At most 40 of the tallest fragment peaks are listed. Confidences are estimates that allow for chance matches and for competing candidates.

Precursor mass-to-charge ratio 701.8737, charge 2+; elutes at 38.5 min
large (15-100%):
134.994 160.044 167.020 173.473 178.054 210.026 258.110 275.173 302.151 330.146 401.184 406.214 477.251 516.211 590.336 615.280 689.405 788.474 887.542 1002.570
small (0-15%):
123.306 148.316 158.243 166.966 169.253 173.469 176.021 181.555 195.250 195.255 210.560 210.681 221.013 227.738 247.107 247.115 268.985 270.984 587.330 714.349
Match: [Gln->pyro-Glu]-QFAADVVVLAMGAK [0.99]
Modified residues: cyclisation to pyroglutamate on the N-terminus; Theoretical neutral mass: 1401.7326 Da; Error: +0.2 ppm; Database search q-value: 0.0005
Fragment ions: y3 (275.173), y4 (406.214), y5 (477.251), y6 (590.336), y7 (689.405), y8 (788.474), y9 (887.542), y10 (1002.570), b3 (330.146), b4 (401.184), b5 (516.211), b6 (615.280), b7 (714.349), a3 (302.151), internal AAD (258.110)

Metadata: The sample was sourced from Candidatus Kuenenia stuttgartensis. Conditions of this sample: run type: fraction series; strain: CSTR1; material: cell extract; extract: size exclusion fraction F17 (0.5 mL); fraction: F17. The digesting enzyme was trypsin. Setup: Orbitrap Fusion, HCD.